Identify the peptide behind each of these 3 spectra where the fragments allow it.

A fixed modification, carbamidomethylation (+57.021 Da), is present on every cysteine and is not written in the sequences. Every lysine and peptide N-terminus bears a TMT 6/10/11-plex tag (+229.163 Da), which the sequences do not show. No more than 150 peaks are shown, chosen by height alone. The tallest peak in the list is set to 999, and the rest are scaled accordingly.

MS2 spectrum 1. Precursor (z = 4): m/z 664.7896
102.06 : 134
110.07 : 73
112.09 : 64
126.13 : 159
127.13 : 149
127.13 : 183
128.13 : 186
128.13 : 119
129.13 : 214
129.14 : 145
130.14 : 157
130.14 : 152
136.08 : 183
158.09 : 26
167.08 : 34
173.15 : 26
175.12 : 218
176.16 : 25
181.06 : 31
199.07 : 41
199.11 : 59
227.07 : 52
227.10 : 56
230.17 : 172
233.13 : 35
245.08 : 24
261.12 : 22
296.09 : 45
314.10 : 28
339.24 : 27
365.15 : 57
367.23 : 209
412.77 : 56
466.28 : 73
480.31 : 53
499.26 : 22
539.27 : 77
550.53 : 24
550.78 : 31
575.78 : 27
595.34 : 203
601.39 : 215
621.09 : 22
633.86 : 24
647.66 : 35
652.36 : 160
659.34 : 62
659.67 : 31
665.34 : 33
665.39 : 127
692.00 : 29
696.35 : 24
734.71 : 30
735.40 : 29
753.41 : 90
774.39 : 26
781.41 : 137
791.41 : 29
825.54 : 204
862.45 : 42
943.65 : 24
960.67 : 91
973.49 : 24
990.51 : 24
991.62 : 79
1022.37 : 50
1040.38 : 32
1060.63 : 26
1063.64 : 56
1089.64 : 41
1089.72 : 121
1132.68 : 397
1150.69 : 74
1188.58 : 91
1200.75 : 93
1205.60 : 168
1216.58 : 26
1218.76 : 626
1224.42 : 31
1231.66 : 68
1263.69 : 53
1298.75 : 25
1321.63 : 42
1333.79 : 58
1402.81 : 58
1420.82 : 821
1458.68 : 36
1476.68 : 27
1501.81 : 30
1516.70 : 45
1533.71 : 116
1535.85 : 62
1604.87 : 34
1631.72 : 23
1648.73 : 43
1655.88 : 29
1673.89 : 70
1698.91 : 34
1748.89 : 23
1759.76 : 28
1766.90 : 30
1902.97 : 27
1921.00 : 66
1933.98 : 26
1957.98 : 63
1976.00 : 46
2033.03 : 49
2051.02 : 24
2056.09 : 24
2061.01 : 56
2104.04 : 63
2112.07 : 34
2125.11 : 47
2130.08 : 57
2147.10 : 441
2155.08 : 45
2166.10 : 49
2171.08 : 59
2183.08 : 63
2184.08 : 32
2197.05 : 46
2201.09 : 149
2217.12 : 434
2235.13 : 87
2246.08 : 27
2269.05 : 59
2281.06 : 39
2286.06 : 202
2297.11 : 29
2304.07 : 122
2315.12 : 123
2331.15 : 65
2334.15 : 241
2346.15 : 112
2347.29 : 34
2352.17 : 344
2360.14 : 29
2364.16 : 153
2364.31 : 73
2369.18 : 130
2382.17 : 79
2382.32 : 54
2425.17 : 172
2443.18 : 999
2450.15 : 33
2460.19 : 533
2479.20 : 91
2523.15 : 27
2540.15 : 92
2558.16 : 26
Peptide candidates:
  HLDGEEDGS(+79.97)SDQSQASGTTGGRR, probability 0.50
  HLDGEEDGSS(+79.97)DQSQASGTTGGRR, probability 0.40
The peaks do not settle the modification site.
Protein match: Melanoma-associated antigen D2 (MAGED2, Q9UNF1)
Residues: 182-204
Measured neutral mass: 2655.129 Da
Interpreted peaks, taking the likeliest candidate:
175.12  y1
791.41  y8
862.45  y9
990.51  y10
539.27  y11++
1205.60  y12
367.23  b1
480.31  b2
595.34  b3
652.36  b4
781.41  b5
158.09  y1-NH3
774.39  y8-NH3
973.49  y10-NH3
1188.58  y12-NH3
1476.68  y15-H3PO4
1533.71  y16-H3PO4
1648.73  y17-H3PO4
339.24  a1
753.41  a5
102.06  imm(E)
110.07  imm(H)
112.09  imm(R-NH3)
230.17  intact tag
126.13  reporter
127.13  reporter
127.13  reporter
128.13  reporter
128.13  reporter
129.13  reporter
129.14  reporter
130.14  reporter
130.14  reporter

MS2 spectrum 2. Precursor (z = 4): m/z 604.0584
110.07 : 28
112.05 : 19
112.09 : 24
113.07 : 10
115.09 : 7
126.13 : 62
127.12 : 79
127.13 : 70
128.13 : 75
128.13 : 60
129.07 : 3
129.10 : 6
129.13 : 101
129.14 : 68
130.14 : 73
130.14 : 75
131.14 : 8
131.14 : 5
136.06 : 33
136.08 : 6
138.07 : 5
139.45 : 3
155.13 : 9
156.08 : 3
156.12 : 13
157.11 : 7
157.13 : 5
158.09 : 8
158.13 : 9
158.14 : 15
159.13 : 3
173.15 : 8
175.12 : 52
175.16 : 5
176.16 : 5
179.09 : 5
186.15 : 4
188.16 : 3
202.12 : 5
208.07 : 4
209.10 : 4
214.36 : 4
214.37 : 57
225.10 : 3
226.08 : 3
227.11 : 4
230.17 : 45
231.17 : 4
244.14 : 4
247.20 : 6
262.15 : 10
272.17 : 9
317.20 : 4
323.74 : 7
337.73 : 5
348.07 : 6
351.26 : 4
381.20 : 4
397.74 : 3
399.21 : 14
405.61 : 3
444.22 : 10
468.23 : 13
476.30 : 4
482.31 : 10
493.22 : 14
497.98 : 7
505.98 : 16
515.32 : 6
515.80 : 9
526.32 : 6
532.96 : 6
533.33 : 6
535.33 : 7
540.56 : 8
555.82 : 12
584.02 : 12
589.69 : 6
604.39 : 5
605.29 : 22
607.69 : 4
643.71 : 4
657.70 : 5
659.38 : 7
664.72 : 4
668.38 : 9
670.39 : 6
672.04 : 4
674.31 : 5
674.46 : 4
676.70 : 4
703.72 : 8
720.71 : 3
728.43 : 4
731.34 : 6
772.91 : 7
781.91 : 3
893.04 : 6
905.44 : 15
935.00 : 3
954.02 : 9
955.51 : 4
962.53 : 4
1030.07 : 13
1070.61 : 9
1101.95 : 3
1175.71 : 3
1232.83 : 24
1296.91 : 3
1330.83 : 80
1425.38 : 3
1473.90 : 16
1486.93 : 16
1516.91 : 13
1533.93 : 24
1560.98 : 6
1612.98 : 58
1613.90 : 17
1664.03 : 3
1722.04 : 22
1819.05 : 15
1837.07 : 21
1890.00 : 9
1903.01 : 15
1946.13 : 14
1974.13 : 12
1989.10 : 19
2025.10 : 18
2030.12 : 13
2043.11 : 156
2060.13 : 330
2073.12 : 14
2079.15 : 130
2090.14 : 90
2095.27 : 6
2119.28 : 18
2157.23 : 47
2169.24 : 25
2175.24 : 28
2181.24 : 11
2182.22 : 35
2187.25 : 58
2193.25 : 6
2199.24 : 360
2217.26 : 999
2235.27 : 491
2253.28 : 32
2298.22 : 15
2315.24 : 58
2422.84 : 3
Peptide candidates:
  SKPKSDRGS(+79.97)HS(+79.97)HSR, probability 0.65
  S(+79.97)KPKSDRGSHS(+79.97)HSR, probability 0.10
  SKPKS(+79.97)DRGSHS(+79.97)HSR, probability 0.10
The peaks do not settle the modification site.
Protein match: Serine/arginine-rich splicing factor 6 (SRSF6, Q13247)
Residues: 249-262
Measured neutral mass: 2412.204 Da
Interpreted peaks, taking the likeliest candidate:
175.12  y1
262.15  y2
399.21  y3
317.20  b1
674.46  b2
337.73  b2++
1330.83  b6
1486.93  b7
515.32  b8+++
157.11  y1-H2O
158.09  y1-NH3
244.14  y2-H2O
381.20  y3-H2O
468.23  y4-H3PO4
1612.98  b9-H3PO4
110.07  imm(H)
112.09  imm(R-NH3)
230.17  intact tag
126.13  reporter
127.12  reporter
127.13  reporter
128.13  reporter
128.13  reporter
129.13  reporter
129.14  reporter
130.14  reporter
130.14  reporter
131.14  reporter
131.14  reporter
231.17  intact tag M+1

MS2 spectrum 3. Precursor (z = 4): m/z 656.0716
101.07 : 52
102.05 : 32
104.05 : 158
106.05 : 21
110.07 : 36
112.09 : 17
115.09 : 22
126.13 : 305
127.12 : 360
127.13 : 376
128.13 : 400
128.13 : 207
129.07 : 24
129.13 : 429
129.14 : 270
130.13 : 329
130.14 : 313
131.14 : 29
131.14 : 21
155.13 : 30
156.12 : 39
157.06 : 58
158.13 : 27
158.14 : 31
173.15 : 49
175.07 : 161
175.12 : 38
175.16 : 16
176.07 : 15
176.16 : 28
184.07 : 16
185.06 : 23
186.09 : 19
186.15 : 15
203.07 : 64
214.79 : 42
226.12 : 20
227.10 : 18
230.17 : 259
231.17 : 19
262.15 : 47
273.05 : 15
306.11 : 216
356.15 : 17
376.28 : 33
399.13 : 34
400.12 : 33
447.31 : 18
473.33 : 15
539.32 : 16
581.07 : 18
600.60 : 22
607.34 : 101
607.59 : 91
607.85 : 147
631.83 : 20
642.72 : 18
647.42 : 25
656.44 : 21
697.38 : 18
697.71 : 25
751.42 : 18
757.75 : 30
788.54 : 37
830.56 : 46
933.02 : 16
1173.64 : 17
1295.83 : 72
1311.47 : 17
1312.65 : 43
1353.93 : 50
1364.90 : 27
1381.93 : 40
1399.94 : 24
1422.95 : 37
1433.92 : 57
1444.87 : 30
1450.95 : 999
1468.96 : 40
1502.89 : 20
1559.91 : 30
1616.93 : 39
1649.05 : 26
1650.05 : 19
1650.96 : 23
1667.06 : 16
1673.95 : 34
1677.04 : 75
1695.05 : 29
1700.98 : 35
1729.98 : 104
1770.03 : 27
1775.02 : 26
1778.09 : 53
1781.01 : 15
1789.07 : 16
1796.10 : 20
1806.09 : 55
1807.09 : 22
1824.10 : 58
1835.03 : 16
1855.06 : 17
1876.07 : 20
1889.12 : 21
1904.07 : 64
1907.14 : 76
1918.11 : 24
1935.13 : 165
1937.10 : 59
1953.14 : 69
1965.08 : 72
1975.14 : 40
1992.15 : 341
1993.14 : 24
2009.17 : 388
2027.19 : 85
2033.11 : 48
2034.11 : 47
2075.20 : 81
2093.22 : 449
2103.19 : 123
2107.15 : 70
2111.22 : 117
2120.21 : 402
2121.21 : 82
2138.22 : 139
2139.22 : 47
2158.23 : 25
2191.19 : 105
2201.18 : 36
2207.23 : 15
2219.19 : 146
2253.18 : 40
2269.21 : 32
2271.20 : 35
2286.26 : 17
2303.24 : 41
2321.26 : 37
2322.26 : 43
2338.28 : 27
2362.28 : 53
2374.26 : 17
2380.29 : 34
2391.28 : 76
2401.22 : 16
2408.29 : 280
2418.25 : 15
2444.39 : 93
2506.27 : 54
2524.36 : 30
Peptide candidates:
  SKRPPKS(+79.97)PEEEGQMS(+79.97)S, probability 0.65
  SKRPPKS(+79.97)PEEEGQMSS(+79.97), probability 0.30
The peaks do not settle the modification site.
Protein match: Serine/arginine-rich splicing factor 8 (SRSF8, Q9BRL6)
Residues: 267-282
Measured neutral mass: 2620.257 Da
Interpreted peaks, taking the likeliest candidate:
106.05  y1
273.05  y2
830.56  b3
1381.93  b6
1775.02  b9
1904.07  b10
2033.11  b11
697.38  b12+++
175.07  y2-H3PO4
306.11  y3-H3PO4
1364.90  b6-NH3
1450.95  b7-H3PO4
1677.04  b9-H3PO4
1806.09  b10-H3PO4
1935.13  b11-H3PO4
1992.15  b12-H3PO4
2120.21  b13-H3PO4
2201.18  b13-NH3
2418.25  b15-H3PO4
1353.93  a6
1876.07  a10
356.15  int. PEE
101.07  imm(Q)
102.05  imm(E)
104.05  imm(M)
112.09  imm(R-NH3)
230.17  intact tag
126.13  reporter
127.12  reporter
127.13  reporter
128.13  reporter
128.13  reporter
129.13  reporter
129.14  reporter
130.13  reporter
130.14  reporter
131.14  reporter
131.14  reporter
176.07  y2-H3PO4 M+1
231.17  intact tag M+1
697.71  b12+++ M+1
1807.09  b10-H3PO4 M+1
1993.14  b12-H3PO4 M+1
2034.11  b11 M+1
2121.21  b13-H3PO4 M+1

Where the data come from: Sampled organism(s): Homo sapiens. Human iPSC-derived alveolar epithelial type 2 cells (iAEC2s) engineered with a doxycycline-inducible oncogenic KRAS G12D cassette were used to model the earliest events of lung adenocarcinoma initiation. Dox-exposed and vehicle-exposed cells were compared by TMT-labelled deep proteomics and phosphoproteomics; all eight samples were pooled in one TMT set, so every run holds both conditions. Proteolysis was carried out with trypsin. Tandem mass spectra were obtained on Q Exactive HF-X. Multiply charged fragments may be listed at their singly charged m/z, since the data were charge-deconvoluted.